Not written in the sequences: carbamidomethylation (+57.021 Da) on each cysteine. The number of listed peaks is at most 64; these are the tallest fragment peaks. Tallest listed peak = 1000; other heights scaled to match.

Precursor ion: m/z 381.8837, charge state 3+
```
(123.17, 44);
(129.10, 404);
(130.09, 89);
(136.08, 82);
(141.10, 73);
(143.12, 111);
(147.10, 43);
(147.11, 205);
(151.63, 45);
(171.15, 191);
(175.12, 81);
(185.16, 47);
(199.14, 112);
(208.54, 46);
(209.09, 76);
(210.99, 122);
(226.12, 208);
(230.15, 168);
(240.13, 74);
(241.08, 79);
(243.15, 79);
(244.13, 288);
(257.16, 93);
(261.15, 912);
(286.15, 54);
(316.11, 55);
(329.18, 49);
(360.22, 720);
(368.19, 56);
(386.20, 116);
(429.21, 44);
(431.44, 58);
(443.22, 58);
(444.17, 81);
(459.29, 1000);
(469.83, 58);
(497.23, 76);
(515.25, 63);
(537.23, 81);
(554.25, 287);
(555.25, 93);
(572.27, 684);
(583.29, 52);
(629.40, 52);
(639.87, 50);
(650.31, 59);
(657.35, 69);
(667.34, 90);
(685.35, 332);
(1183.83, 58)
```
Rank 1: KQEEGIVVNK
Est. probability: 99%
Formula: C49H86N14O17; Calculated monoisotopic mass: 1142.6295 Da; Precursor mass error: -0.2 ppm; Intensity explained: 78%; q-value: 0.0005
Marked peaks: 459.29 = y4 | 261.15 = y2 | 360.22 = y3 | 572.27 = b5 | 129.10 = y1-H2O | 685.35 = b6 | 244.13 = y2-NH3 | 554.25 = b5-H2O | 147.11 = y1 | 171.15 = internal VV-CO | 230.15 = y4²⁺ | 386.20 = b3 | 199.14 = internal VV | 257.16 = b2 | 667.34 = b6-H2O | 130.09 = y1-NH3 | 444.17 = internal QEEG | 243.15 = y2-H2O | 497.23 = b4-H2O | 240.13 = b2-NH3 | 657.35 = a6 | 515.25 = b4 | 368.19 = b3-H2O | 316.11 = internal EEG | 629.40 = y6

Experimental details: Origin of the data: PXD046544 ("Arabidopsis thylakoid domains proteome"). The biological material was derived from Arabidopsis thaliana. Sample conditions: strain: Col-0; genotype: wild type; material: thylakoid grana fraction. The enzyme used for digestion was trypsin. Acquisition details: instrument Q Exactive, fragmentation HCD.